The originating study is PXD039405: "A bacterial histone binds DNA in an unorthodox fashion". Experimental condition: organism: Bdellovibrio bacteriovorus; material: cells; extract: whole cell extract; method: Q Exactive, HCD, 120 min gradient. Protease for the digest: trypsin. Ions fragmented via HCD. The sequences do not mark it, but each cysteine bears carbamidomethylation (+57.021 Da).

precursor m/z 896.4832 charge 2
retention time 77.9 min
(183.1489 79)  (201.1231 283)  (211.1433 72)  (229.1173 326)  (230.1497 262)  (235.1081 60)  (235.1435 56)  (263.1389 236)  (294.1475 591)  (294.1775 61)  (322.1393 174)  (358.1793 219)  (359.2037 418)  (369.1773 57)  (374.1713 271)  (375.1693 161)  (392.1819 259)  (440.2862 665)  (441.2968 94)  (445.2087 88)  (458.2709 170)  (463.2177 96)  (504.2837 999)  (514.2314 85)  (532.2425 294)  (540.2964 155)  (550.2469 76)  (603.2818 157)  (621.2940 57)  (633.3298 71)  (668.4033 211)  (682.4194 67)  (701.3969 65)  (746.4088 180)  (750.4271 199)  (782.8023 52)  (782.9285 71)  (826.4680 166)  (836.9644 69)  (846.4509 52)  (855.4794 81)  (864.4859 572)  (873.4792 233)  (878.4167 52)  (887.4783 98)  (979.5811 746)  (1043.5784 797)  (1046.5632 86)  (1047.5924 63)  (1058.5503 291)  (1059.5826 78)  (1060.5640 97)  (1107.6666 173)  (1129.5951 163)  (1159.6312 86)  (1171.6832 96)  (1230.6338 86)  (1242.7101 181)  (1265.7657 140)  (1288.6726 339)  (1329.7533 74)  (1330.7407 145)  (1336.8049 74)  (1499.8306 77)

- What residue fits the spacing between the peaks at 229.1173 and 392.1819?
  The residue matching the gap of 163.0646 is tyrosine (Y), residue mass 163.0633.

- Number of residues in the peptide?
  A total of 16 residues.

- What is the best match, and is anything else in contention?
  EVYASAKPTVLEPIM(ox)K (high)

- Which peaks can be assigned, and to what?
  y4	504.28
y9	1043.58
y9-64	979.58
y4-64	440.29
y2	294.15
precursor-64^2	864.49
b12	1288.67
b2	229.12
b5-18	532.24
a2	201.12
b3-18	374.17
y2-64	230.15
b3	392.18
int VY	263.14
int PIM(ox)	358.18
y11	1242.71
y6	746.41
int YAS	322.14
b6-18	603.28
precursor-18^2	887.48
b4	463.22
y10	1171.68
b4-18	445.21
b11	1159.63
b10	1046.56
int PI-28	183.15
b5	550.25
y12	1329.75
int PI	211.14
y5	633.33
int YA	235.11
b6	621.29
int VY-28	235.14

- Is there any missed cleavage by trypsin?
  The peptide contains none.

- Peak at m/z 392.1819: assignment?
  The peak at m/z 392.1819 is assigned to b3, which represents the first 3 residues (EVY), charge 1+.

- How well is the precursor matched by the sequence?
  +1.7 ppm, based on a calculated m/z of 896.4817.

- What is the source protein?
  Elongation factor G 2 (fusA2, Q6MP77, Bdellovibrio bacteriovorus), residues 594 to 609.